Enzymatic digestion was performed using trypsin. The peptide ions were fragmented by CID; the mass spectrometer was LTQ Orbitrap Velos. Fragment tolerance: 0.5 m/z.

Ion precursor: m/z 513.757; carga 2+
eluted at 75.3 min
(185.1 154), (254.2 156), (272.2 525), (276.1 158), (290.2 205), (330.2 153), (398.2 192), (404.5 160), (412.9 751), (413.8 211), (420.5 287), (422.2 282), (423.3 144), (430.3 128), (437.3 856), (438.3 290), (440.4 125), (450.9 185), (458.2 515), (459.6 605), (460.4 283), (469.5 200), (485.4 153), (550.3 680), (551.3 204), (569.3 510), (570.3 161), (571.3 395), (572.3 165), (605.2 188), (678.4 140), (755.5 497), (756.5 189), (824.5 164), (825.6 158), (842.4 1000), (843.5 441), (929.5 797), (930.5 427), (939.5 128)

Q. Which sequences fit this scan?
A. {"PSSWFFQK": "firm, 99%"}

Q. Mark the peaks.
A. b2+ (185.1); b3-H2O+ (254.2); b3+ (272.2); y3+ (422.2); a4+ (430.3); b4+ (458.2); y4+ (569.3); y4+ isotope (570.3); b5+ (605.2); y5+ (755.5); y5+ isotope (756.5); y6+ (842.4); y6+ isotope (843.5); y7+ (929.5); y7+ isotope (930.5)

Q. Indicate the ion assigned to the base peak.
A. The peak at m/z 842.4 is y6+: the last 6 residues (SWFFQK), charge 1+.

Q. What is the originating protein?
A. DUF3137 domain-containing protein (mhp346, Q600V8, Mesomycoplasma hyopneumoniae), residues 239 to 246.